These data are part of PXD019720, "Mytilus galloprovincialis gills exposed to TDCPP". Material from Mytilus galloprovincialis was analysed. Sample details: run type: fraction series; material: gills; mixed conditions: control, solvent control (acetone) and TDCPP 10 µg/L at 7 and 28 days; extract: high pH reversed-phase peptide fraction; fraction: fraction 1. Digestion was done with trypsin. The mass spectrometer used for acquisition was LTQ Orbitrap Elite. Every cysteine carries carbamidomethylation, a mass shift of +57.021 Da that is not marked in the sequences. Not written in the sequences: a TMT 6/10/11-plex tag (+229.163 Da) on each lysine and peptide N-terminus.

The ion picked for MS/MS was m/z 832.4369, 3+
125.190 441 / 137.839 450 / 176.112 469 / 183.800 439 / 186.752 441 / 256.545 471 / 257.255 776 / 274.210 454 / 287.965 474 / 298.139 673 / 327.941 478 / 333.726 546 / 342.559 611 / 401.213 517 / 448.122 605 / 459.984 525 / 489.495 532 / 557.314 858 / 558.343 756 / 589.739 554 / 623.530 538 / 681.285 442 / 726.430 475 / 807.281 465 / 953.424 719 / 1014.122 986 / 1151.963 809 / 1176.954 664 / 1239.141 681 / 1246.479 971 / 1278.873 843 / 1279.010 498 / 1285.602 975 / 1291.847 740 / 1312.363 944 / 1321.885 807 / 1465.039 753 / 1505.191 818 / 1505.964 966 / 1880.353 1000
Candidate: NLTPAEGEEDVVLVAGDPERR
Certainty: 0.60
Observed mass: 2494.289 Da
Matched peaks:
mz,ion
557.31,y4
558.34,b3
726.43,b5
1285.60,b10